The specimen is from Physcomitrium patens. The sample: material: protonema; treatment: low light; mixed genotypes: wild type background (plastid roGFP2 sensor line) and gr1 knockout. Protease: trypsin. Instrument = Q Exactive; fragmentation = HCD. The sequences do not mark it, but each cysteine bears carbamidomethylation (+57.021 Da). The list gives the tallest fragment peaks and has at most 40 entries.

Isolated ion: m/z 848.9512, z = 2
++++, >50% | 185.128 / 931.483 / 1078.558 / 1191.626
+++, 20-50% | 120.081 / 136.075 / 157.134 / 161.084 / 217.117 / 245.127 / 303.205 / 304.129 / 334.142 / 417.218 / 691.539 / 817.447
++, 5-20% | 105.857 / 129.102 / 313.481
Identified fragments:
ion	m/z
y7+	817.447
y8+ +N	931.483
y9+ +F	1078.558
y10+ +L	1191.626
b2+ +AL	185.128
a2+	157.134
imm(F)	120.081
imm(Y)	136.075
Sequences that fit:
#1 ALASYLFNTEEAIVR: highly likely
Modifications: none
Calculated mass: 1695.8832 Da
Error: +2.7 ppm
Bond coverage: 5 of 14
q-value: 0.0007
Order not fixed by the main ion series: A1-L2, A3-Y5, T9-R15